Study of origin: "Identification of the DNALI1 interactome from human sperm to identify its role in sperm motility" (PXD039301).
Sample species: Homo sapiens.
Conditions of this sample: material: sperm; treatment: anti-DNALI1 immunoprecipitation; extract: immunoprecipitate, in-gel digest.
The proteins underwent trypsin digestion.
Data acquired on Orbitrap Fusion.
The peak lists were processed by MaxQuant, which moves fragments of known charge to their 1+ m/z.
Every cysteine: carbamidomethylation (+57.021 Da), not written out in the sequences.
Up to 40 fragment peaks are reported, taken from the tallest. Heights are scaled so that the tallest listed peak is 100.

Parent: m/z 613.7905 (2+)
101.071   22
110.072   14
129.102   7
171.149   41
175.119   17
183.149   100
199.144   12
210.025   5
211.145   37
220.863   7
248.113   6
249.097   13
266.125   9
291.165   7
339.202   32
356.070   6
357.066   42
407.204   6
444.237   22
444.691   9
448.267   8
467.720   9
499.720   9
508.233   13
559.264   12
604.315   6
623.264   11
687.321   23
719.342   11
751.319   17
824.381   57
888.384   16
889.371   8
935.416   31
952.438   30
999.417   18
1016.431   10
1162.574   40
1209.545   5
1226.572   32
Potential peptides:
1) PIQHQDWM[Oxidation]R | fairly confident, 85%
2) PIQHQDW[Oxidation]MR | doubtful, 10%
The fragments leave the site open.
Formula: C53H79N17O15S; Precursor mass error: +0.2 ppm; Bond coverage: 6 of 8; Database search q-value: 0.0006; Neutral mass: 1225.566 Da; Residues whose order the peaks leave open: P1-I2, W7-M8
Annotation (top candidate):
- 101.071: imm Q
- 110.072: imm H
- 175.119: y(1)
- 183.149: a(2)
- 211.145: b(2)
- 266.125: internal-QH
- 339.202: b(3)
- 444.237: y(3)-CH4SO
- 444.691: y(6)++
- 499.720: y(7)-H2O++
- 508.233: y(3)
- 559.264: y(4)-CH4SO
- 604.315: b(5)
- 623.264: y(4)
- 687.321: y(5)-CH4SO
- 719.342: b(6)
- 751.319: y(5)
- 824.381: y(6)-CH4SO
- 888.384: y(6)
- 952.438: y(7)-CH4SO
- 999.417: y(7)-NH3
- 1016.431: y(7)
- 1226.572: p